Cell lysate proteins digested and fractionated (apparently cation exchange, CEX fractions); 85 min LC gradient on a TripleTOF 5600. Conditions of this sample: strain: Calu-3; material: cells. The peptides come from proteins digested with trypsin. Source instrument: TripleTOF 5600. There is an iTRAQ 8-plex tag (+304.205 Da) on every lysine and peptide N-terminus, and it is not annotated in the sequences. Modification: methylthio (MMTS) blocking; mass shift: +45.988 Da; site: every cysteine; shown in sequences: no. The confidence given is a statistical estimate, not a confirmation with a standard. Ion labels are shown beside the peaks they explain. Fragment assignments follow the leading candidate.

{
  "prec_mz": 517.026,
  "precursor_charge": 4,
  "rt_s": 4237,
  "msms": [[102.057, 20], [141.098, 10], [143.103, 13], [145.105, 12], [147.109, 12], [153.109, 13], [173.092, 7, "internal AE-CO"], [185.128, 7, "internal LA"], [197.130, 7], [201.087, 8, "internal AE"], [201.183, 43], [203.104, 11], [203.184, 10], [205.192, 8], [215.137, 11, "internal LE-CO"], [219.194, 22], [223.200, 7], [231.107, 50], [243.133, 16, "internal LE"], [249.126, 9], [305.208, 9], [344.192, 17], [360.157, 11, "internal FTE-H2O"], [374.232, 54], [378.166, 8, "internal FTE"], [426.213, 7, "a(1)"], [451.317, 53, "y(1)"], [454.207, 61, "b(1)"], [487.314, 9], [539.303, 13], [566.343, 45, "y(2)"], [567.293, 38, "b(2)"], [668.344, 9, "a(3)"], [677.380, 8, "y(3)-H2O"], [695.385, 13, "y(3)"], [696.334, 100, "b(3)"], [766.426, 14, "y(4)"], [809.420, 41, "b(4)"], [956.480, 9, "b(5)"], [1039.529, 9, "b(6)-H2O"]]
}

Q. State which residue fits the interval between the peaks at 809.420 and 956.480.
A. A gap of 147.060 fits phenylalanine (F), residue mass 147.068.

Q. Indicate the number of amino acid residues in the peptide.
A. Number of residues: 12.

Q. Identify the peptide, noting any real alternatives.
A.
1) CLELFTELAEDK - 99%

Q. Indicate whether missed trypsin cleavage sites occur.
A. Zero missed sites.

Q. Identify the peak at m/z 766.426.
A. The peak at m/z 766.426 comes from y(4), that is, the last 4 residues (AEDK), charge 1+.

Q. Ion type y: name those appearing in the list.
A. y1, y2, y3 and y4.